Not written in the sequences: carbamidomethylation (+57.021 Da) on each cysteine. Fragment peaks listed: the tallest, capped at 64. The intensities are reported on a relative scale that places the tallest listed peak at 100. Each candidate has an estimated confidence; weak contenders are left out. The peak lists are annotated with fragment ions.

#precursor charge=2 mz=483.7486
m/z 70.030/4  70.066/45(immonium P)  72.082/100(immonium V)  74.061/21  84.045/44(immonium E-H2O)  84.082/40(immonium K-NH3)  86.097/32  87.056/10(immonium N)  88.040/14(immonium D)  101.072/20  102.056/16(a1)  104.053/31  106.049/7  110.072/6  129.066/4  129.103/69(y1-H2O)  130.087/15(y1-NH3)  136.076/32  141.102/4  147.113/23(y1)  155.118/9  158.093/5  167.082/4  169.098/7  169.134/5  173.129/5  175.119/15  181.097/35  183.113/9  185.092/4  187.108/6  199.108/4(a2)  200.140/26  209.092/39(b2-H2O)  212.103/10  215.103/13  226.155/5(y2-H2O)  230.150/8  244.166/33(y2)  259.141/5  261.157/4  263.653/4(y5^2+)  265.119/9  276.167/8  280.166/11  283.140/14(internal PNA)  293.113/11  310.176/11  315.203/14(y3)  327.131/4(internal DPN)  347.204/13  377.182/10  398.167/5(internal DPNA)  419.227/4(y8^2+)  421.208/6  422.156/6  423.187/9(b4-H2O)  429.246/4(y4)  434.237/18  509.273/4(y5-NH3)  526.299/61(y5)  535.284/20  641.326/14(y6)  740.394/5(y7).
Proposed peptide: EPVDPNAPK (near certain)
PTMs: none
Molecular formula: C42H67N11O15
Calculated monoisotopic mass: 965.4818 Da
Error: +0.9 ppm
Intensity explained: 57%
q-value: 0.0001
Protein: Vigilin (HDLBP, A0A671VJ82)
Residues: 941-949
Order not shown by the fragments: none

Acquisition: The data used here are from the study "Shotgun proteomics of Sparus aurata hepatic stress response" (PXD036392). Origin (species): Sparus aurata. Sample conditions: material: liver; trial: overcrowding; time: 54 days. Peptides were generated by digestion with trypsin. Acquisition instrument: Q Exactive.